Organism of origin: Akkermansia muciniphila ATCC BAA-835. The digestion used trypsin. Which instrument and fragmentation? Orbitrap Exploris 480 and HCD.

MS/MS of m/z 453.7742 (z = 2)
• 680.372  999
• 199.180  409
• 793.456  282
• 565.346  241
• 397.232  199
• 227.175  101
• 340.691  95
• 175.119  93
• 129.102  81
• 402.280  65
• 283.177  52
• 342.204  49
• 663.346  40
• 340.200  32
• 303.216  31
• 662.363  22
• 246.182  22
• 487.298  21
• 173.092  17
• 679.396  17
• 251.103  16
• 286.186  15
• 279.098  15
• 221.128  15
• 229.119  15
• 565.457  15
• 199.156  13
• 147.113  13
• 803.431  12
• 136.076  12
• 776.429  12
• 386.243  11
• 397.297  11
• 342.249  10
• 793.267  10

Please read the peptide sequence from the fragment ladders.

Precursor m/z 453.7742 at 2+ works out to 905.534 Da neutral mass.

y ladder, starting at 19.018 for water plus a proton, read from the C-terminus:
y1 175.119: +156.101 = R
y2 303.216: +128.097 = K
y3 402.280: +99.064 = V
y4 565.346: +163.066 = Y
y5 680.372: +115.026 = D
y6 793.456: +113.084 = L/I
Step from the last y ion to MH+: 113.09 = L/I

b series, reading in from the N-terminus, initial value a proton (1.007):
b2 227.175: +226.168 = possibly L/I + L/I
b3 342.204: +115.029 = D

The match is the peptide LLDYVKR. Its calculated mass is 905.533 Da. Caveat: nothing in these steps tells L from I.

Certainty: near certain, 99%
Annotation: 136.076 imm Y, 175.119 y1, 199.180 a2, 227.175 b2, 229.119 int. LD, 251.103 int. DY-CO, 279.098 int. DY, 283.177 y4^2, 286.186 y2-NH3, 303.216 y2, 340.691 y5^2, 342.204 b3, 397.232 y6^2, 402.280 y3, 565.346 y4, 662.363 y5-H2O, 663.346 y5-NH3, 680.372 y5, 776.429 y6-NH3, 793.456 y6